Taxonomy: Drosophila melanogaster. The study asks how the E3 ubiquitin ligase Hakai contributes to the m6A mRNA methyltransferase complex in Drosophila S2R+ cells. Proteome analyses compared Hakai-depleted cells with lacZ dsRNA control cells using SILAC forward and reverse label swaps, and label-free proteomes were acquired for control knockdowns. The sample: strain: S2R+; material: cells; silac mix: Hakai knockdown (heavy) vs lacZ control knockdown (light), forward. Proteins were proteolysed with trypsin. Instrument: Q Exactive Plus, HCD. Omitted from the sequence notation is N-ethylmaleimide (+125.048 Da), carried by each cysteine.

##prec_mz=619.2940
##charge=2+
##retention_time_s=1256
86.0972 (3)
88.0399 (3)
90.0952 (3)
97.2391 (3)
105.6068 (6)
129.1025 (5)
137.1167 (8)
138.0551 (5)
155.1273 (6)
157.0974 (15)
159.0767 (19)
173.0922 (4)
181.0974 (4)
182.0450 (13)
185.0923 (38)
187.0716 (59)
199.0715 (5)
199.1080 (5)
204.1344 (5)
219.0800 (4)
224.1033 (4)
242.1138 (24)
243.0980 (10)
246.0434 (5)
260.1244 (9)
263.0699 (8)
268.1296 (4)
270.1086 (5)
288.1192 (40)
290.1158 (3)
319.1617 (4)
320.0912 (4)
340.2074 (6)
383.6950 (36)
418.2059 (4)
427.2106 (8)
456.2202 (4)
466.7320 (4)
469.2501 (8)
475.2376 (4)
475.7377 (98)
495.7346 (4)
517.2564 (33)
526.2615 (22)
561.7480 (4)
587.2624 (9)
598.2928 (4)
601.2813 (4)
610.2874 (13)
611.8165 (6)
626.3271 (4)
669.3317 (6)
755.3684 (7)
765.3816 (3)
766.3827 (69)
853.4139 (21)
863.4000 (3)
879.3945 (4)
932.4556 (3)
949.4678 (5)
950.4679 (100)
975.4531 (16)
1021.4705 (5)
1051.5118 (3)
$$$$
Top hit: DATPSPAEEGQK[Label:13C(6)15N(2)]
Confidence: very strong
Calculated monoisotopic mass: 1236.5714 Da; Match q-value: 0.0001
Fragment matches:
  155.1273 y1
  340.2074 y3
  469.2501 y4
  598.2928 y5
  669.3317 y6
  766.3827 y7
  383.6950 y7++
  853.4139 y8
  427.2106 y8++
  950.4679 y9
  475.7377 y9++
  1051.5118 y10
  526.2615 y10++
  187.0716 b2
  288.1192 b3
  137.1167 y1-H2O
  418.2059 y8-H2O++
  932.4556 y9-H2O
  466.7320 y9-H2O++
  517.2564 y10-H2O++
  270.1086 b3-H2O
  88.0399 a1
  159.0767 a2
  260.1244 a3
  610.2874 precursor-H2O++
  157.0974 int. PS-CO
  173.0922 int. AT
  181.0974 int. TP-H2O
  185.0923 int. PS
  199.1080 int. TP